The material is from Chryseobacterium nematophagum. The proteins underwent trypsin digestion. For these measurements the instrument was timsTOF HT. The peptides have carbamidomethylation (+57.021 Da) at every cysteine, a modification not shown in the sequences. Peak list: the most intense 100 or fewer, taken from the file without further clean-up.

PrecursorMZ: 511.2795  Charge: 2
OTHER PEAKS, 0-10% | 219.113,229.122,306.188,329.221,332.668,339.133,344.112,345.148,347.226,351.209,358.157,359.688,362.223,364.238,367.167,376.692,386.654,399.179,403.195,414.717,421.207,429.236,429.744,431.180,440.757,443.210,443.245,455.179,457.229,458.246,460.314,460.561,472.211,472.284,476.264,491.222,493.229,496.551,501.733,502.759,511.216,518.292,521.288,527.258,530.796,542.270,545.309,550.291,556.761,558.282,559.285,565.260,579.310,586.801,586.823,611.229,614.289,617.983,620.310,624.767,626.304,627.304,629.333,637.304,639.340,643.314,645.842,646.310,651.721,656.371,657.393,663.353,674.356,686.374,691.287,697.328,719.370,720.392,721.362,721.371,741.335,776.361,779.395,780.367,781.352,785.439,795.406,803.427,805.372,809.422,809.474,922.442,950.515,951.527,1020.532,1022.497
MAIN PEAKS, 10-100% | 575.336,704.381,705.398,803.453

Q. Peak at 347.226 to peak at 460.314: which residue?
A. The observed gap, 113.088, agrees with the residue mass of leucine or isoleucine (L/I), 113.084.

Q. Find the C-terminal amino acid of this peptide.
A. Residue: lysine (K).

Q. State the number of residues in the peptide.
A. 9 residues in total.

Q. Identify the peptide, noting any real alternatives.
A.
* AFVEN(deam)LLSK (prob. 0.99)

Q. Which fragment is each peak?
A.
* 219.113 = b(2)
* 329.221 = y(3)-H2O
* 347.226 = y(3)
* 429.236 = int(N(deam)LLS)
* 457.229 = int(VEN(deam)L)
* 460.314 = y(4)
* 502.759 = precursor-NH3^2
* 575.336 = y(5)
* 686.374 = y(6)-H2O
* 704.381 = y(6)
* 785.439 = y(7)-H2O
* 803.453 = y(7)
* 950.515 = y(8)

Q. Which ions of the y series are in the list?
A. y3, y4, y5, y6, y7 and y8.

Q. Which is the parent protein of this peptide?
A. Periplasmic beta-glucosidase (bglX, A0A3M7L6Z4), residues 40 to 48.